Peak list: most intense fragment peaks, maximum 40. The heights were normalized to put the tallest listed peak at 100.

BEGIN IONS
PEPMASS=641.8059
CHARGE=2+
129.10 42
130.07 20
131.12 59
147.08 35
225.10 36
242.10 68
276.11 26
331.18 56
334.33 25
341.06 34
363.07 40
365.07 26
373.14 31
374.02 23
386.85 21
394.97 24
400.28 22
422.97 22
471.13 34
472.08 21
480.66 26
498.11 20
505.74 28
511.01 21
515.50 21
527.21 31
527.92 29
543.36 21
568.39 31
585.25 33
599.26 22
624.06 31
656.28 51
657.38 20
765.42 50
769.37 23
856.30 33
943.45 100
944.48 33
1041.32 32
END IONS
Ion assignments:
y1 +K 147.08
y3 +PS 331.18
y4 +S(+79.97) 498.11
y10 1041.32
b2 +IQ 242.10
y1-H2O 129.10
y4-H3PO4 400.28
y5-H3PO4 471.13
y7-H3PO4 656.28
y8-H3PO4 769.37
y9-H3PO4 856.30
y10-H3PO4 943.45
b2-NH3 225.10
y6-H3PO4 or y11^2 585.25
y7-H3PO4 13C 657.38
y10-H3PO4 13C 944.48
Proposed peptide: IQSSLANAS(+79.97)PSK, 0.98
PTMs: phosphorylation on S9 | Calculated monoisotopic mass: 1281.5966 Da | Mass error: +0.5 ppm | Share of listed intensity explained: 48% | Bonds covered: 4 of 11 | Residues the ladder does not order: I1-Q2, S3-A8, P10-S11

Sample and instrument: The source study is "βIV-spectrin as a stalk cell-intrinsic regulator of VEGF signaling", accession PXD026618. In terms of species, the sample is from Mus musculus. These spectra were measured on Orbitrap Fusion Lumos. Fragments were measured at unit resolution, so match them within 0.5 m/z.